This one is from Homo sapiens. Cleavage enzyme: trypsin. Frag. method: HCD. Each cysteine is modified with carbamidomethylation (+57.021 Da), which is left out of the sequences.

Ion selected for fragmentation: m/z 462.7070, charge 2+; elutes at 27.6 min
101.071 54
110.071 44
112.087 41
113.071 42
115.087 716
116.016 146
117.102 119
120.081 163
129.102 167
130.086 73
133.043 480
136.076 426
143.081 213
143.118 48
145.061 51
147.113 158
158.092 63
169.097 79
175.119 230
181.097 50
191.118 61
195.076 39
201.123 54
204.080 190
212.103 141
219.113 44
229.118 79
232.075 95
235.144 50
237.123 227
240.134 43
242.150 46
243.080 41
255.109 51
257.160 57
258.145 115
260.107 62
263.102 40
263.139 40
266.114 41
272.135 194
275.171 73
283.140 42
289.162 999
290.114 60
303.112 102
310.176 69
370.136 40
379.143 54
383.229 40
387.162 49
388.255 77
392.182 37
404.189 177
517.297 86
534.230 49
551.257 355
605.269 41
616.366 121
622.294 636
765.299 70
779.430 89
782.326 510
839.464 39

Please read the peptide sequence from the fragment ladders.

A precursor at m/z 462.7070 with charge 2+ means a neutral mass of 923.399 Da.

y series, C-terminal residue first, counted from water plus a proton (19.018):
y1 175.119: +156.101 = R
y2 289.162: +114.043 = N
y3 404.189: +115.027 = D
y4 551.257: +147.068 = F
y5 622.294: +71.037 = A
y6 782.326: +160.032 = C(+57.02)
From the last y ion to the intact peptide (MH+): 142.08 = possibly A + A

b series, read from the N-terminus, beginning at a proton (1.007):
b? 143.081: +142.074 = possibly A + A
b? 303.112: +160.031 = C(+57.02)

From these steps alone: (142.074 Da)CAFDNR.

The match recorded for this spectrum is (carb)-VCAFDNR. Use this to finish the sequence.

142.074: (carb)-V, 142.074 by calculation
Total: 923.392 Da calculated, 923.399 Da from the precursor.

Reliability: good
Peak identities: 112.087 imm(R-NH3); 115.087 a1; 120.081 imm(F); 133.043 imm(C(cam)); 143.081 b1; 158.092 y1-NH3; 175.119 y1; 191.118 AF-CO internal; 204.080 CA-CO internal; 219.113 AF internal; 232.075 CA internal; 263.102 FD internal; 272.135 y2-NH3; 289.162 y2; 303.112 b2; 379.143 CAF internal; 387.162 y3-NH3; 404.189 y3; 534.230 y4-NH3; 551.257 y4; 605.269 y5-NH3; 622.294 y5; 765.299 y6-NH3; 782.326 y6